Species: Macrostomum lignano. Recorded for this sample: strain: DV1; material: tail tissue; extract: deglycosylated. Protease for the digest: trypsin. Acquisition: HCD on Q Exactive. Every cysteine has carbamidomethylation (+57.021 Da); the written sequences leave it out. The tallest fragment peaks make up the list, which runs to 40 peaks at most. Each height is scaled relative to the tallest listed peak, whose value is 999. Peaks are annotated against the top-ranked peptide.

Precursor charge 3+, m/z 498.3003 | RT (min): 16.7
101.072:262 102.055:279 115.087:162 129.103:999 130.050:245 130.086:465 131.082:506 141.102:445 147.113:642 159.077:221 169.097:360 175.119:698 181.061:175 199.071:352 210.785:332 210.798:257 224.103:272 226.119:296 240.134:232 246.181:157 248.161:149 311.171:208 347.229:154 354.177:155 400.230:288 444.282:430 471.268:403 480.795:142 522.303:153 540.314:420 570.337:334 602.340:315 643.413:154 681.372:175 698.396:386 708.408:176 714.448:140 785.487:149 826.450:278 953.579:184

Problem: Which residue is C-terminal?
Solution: Residue: lysine (K).

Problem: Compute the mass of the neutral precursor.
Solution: Neutral mass: 1491.879 Da; formula: (m/z − 1.00728) × 3.

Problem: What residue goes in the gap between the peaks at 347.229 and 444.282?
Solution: Delta = 97.053; match: proline (P) (residue mass 97.053).

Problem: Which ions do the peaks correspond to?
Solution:
y1+ 147.113
y2+ 248.161
y3+ 347.229
y4+ 444.282
y6+ 643.413
y7+ 714.448
y8+ 785.487
y10+ 953.579
b6+ 540.314
b8+ 708.408
y1-H2O+ 129.103
y1-NH3+ 130.086
b6-H2O+ 522.303
int PAA 240.134
int PAAA 311.171

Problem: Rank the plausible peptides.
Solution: KPAAATPAAAAKPVTK
Estimated probability: 99%

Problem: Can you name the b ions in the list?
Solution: b6 and b8.

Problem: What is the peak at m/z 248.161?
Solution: The ion observed at m/z 248.161 is y2+. It represents the last 2 residues (TK), charge 1+.

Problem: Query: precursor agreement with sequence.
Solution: Calculated m/z 498.2997 implies an error of +1.2 ppm.